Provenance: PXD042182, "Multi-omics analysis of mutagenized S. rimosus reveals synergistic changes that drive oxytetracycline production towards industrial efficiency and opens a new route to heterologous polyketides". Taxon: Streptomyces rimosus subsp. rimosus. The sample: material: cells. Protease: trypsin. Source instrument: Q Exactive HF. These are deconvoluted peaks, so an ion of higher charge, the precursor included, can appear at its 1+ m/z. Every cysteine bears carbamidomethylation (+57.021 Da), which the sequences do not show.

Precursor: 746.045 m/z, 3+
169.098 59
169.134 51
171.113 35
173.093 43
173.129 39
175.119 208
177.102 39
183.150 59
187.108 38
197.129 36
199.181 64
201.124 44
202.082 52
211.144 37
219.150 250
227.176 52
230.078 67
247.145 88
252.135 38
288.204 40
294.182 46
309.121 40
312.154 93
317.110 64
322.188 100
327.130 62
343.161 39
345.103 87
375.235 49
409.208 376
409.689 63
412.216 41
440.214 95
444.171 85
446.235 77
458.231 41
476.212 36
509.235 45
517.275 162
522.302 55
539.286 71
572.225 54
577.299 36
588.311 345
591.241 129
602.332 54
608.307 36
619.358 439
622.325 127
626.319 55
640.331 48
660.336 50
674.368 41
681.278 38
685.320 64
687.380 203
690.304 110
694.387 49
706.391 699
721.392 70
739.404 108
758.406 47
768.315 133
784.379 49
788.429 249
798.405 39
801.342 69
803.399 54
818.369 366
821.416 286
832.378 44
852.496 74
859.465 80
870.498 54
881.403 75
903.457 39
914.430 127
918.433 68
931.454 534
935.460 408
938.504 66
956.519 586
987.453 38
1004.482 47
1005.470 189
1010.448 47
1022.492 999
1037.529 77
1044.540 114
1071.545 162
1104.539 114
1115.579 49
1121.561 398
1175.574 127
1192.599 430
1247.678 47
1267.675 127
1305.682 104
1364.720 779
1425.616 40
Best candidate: FVNDDVQLLAVSNDSPFSLR, secure, 99%
Chemical formula: C99H154N26O33
Calculated mass: 2235.1172 Da
Matched intensity: 56%
Bonds covered: 17 of 19
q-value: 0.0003
Protein: Peroxiredoxin (SRIMR7_28275, A0ABY3Z6V8)
Species: Streptomyces rimosus
Neutral mass: 2235.113 Da
Stretches of unproven order: F1-V2, N3-D4
Peak identities:
169.098	int VS-H2O
171.113	int AV
173.129	int SL-CO
175.119	y1
187.108	int VS
199.181	int LL-CO
201.124	int SL
202.082	int SN
219.150	a2
227.176	int LL
230.078	int ND
247.145	b2
288.204	y2
317.110	int SND
343.161	int DVQ
345.103	int NDD
375.235	y3
444.171	int VNDD
476.212	b4
522.302	y4
591.241	b5
602.332	y5-NH3
619.358	y5
690.304	b6
706.391	y6
801.342	b7-NH3
803.399	y7-H2O
818.369	b7
821.416	y7
903.457	a8
914.430	b8-NH3
918.433	y8-NH3
931.454	b8
935.460	y8
1004.482	y9-H2O
1005.470	y9-NH3
1022.492	y9
1044.540	b9
1104.539	y10-NH3
1115.579	b10
1121.561	y10
1175.574	y11-NH3
1192.599	y11
1305.682	y12